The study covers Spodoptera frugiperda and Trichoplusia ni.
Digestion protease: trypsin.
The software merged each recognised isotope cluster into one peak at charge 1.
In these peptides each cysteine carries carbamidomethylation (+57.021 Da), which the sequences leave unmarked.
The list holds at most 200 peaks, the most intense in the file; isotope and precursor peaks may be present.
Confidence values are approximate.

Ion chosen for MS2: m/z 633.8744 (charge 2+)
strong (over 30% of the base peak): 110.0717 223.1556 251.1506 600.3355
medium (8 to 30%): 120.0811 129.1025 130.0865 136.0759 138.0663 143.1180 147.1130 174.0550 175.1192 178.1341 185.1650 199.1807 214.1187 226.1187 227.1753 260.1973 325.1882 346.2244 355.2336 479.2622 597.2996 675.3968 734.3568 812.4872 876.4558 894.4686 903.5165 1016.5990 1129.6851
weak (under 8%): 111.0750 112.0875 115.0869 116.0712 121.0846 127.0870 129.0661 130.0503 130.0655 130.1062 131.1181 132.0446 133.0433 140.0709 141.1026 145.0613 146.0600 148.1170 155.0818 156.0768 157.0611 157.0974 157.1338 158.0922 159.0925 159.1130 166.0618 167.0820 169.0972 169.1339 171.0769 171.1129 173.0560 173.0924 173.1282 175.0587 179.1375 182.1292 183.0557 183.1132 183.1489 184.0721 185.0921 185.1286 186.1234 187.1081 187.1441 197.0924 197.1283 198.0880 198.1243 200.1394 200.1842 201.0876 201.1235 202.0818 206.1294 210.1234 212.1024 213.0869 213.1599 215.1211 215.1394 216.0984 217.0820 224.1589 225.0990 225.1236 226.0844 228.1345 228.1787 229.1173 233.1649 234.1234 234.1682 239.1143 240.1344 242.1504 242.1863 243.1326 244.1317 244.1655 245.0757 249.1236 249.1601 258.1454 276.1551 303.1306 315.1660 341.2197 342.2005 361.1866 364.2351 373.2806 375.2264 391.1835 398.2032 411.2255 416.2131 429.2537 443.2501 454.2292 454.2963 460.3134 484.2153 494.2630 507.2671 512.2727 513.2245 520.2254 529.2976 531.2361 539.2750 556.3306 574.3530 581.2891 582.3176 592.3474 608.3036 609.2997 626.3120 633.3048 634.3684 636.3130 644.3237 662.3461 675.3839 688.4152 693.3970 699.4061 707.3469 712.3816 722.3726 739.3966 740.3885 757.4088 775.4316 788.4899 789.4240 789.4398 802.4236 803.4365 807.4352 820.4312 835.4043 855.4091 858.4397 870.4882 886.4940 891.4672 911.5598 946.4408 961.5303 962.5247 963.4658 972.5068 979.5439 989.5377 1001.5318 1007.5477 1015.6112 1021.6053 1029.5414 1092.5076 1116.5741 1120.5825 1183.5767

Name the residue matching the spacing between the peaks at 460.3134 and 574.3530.
The spacing of 114.0396 matches asparagine (N), whose residue mass is 114.0429.

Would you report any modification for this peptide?
No, none to report.

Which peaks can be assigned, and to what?
y1 +K 147.1130, y2 +L 260.1973, y3 +L 373.2806, y4 +S 460.3134, y5 +N 574.3530, y7 +LT 788.4899, y8 +D 903.5165, y9 +I 1016.5990, y10 +L 1129.6851, b2 +HL 251.1506, b3 +I 364.2351, b4 +D 479.2622, b5 +L 592.3474, b6 +T 693.3970, b7 +N 807.4352, b8 +S 894.4686, b9 +L 1007.5477, y1-18 129.1025, y1-17 130.0865, y2-18 242.1863, y8-17 886.4940, b3-18 346.2244, b6-18 675.3839, b7-18 789.4240, b8-18 876.4558, b9-18 989.5377, a2 223.1556, int(SL-28) 173.1282, int(SL-18) 183.1132, int(NS-18) 184.0721, int(LT-28) 187.1441, int(LT-18) 197.1283, int(TN-18) 198.0880, int(LI-28) 199.1807, int(SL) 201.1235, int(NS) 202.0818, int(LT) 215.1394, int(TN) 216.0984, int(LI) 227.1753, int(ID) 229.1173, int(TNS) 303.1306, int(NSL) 315.1660, int(LID) 342.2005, int(LTNS) 416.2131, int(IDLT) 443.2501, imm H 110.0717, imm H M+1 111.0750, y1 M+1 148.1170, int(LI-28) M+1 200.1842, a2 M+1 224.1589, int(LI) M+1 228.1787

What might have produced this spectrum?
HLIDLTNSLLK
Estimated confidence: firm, 99%

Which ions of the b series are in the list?
b2, b3, b4, b5, b6, b7, b8 and b9.

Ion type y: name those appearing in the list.
y1, y2, y3, y4, y5, y7, y8, y9 and y10.